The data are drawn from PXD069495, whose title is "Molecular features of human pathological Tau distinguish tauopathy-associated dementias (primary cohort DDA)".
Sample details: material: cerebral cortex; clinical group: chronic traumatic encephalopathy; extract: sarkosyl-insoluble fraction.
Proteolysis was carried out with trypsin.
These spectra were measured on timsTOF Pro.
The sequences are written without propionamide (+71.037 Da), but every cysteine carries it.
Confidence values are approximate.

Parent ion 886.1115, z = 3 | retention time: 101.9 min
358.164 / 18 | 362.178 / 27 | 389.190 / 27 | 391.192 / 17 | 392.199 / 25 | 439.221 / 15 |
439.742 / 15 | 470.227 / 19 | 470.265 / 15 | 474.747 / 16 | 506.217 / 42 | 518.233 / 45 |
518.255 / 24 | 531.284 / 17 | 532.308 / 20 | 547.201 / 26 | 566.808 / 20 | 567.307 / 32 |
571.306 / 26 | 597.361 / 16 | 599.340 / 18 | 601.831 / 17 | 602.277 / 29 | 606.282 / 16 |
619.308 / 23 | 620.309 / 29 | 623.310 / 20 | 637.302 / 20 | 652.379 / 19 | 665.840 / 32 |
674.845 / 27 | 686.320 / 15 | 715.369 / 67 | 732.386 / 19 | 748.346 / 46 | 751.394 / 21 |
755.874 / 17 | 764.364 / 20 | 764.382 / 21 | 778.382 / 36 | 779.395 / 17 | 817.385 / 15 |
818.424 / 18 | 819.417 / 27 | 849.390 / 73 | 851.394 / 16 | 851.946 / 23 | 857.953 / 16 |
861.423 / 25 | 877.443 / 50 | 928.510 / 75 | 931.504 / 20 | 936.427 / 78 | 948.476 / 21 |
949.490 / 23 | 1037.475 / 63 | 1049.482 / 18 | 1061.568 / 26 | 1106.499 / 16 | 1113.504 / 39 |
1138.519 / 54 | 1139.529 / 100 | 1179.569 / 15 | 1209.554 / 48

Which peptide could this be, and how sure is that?
LEQM(ox)FLVALADTVATTSTELDESR - confident

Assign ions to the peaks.
y(3) (391.192) | y(4) (506.217) | y(5) (619.308) | y(6) (748.346) | y(7) (849.390) | y(8) (936.427) | y(9) (1037.475) | y(10) (1138.519) | y(11) (1209.554) | b(4) (518.233) | b(6) (778.382) | b(7) (877.443) | b(8) (948.476) | b(9) (1061.568) | y(5)-NH3 (602.277)